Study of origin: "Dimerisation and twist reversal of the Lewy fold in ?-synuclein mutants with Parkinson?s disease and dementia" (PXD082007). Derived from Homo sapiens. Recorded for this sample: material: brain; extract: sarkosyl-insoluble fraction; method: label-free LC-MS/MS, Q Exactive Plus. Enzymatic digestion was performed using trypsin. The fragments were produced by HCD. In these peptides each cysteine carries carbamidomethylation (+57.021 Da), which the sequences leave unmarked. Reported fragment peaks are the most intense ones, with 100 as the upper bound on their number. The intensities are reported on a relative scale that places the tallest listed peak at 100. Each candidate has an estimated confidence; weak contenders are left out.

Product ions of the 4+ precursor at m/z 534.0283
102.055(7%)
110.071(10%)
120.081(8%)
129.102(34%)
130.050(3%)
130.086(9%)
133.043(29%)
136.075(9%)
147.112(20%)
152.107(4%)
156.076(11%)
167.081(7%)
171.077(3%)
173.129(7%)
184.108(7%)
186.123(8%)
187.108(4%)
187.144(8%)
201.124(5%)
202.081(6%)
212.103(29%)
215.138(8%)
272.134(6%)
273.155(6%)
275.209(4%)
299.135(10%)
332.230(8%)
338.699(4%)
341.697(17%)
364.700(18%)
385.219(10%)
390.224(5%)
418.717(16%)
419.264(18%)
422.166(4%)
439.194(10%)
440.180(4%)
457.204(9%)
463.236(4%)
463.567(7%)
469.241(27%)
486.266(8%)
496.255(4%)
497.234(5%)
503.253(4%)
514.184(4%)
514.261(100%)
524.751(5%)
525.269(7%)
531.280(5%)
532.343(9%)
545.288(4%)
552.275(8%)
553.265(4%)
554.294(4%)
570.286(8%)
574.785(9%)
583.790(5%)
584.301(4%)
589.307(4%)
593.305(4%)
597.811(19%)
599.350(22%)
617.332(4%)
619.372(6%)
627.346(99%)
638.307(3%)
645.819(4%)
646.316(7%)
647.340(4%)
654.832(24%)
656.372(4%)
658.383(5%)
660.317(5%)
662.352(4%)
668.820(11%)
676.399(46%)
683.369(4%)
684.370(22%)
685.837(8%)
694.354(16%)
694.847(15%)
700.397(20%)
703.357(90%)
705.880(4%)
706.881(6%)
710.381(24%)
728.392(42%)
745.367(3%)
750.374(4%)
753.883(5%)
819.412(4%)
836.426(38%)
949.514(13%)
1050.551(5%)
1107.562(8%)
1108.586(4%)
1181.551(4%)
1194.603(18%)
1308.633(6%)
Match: RDLELTPNSGTLCGSLSGKK [almost certain, 99%]
Mods: only the fixed ones
Chemical formula: C88H153N27O32S
Theoretical neutral mass: 2132.0896 Da
Mass error: -2.6 ppm
Bonds covered: 18 of 19
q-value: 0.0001
Source protein: MAGUK p55 subfamily member 2 (MPP2, Q14168)
Protein positions: 322-341
Taxon: Homo sapiens
Neutral mass: 2132.084 Da
Stretches of unproven order: R1-D2
Explained peaks:
- y1, 147.112
- y2, 275.209
- y3, 332.230
- y4, 419.264
- y5, 532.343
- y6, 619.372
- y7, 676.399
- y7++, 338.699
- y8, 836.426
- y8++, 418.717
- y9, 949.514
- y10, 1050.551
- y11++, 554.294
- y12, 1194.603
- y12++, 597.811
- y13++, 654.832
- y14++, 703.357
- y14+++, 469.241
- y15++, 753.883
- b2, 272.134
- b3, 385.219
- b4, 514.261
- b5, 627.346
- b6, 728.392
- b6++, 364.700
- y1-H2O, 129.102
- y1-NH3, 130.086
- y7-H2O, 658.383
- y11-H2O++, 545.288
- y13-H2O++, 645.819
- y13-NH3++, 646.316
- y14-H2O++, 694.354
- y14-NH3++, 694.847
- y15-NH3++, 745.367
- b3-H2O++, 184.108
- b4-H2O, 496.255
- b4-NH3, 497.234
- b6-H2O, 710.381
- b11-H2O++, 583.790
- a4, 486.266
- a5, 599.350
- a6, 700.397
- SL-CO internal, 173.129
- GK internal, 186.123
- LT-CO internal, 187.144
- SL internal, 201.124
- NS internal, 202.081
- PN internal, 212.103
- LT internal, 215.138
- SGK internal, 273.155
- PNS internal, 299.135
- PNSGT internal, 457.204
- PNSGTL internal, 570.286
- immonium E, 102.055
- immonium C(cam), 133.043